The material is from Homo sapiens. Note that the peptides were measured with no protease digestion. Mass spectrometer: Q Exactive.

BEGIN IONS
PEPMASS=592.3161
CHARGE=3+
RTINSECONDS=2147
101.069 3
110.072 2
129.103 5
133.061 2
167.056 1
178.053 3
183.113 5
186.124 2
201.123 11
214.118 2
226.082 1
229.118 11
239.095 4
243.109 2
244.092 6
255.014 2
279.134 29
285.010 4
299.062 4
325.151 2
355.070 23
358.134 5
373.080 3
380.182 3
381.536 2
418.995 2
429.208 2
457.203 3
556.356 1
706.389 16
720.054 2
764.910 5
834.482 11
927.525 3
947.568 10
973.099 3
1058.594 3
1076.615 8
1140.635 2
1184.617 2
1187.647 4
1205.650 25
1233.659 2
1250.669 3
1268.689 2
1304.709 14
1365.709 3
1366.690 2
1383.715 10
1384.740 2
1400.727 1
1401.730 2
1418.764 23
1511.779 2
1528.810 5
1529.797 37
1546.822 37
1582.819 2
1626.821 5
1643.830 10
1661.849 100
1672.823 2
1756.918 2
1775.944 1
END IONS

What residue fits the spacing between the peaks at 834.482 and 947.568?
Spacing 113.086 -> leucine or isoleucine (L/I), residue mass 113.084.

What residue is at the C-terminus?
The residue is tyrosine (Y).

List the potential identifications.
IDQNVEELKGRLTPY
P(correct): 0.99
Competing matches: none close

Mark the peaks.
186.12 (KG internal) | 201.12 (a2) | 214.12 (NV internal) | 229.12 (b2) | 243.11 (QN internal) | 244.09 (DQ internal) | 279.13 (y2) | 358.13 (DQN internal) | 380.18 (y3) | 457.20 (DQNV internal) | 706.39 (y6) | 764.91 (y13-H2O++) | 834.48 (y7) | 947.57 (y8) | 1058.59 (y9-H2O) | 1076.62 (y9) | 1187.65 (y10-H2O) | 1205.65 (y10) | 1401.73 (y12-NH3) | 1418.76 (y12) | 1528.81 (y13-H2O) | 1529.80 (y13-NH3) | 1546.82 (y13) | 1643.83 (y14-H2O) | 1661.85 (y14)

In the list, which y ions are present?
y2, y3, y6, y7, y8, y9, y10, y12, y13 and y14.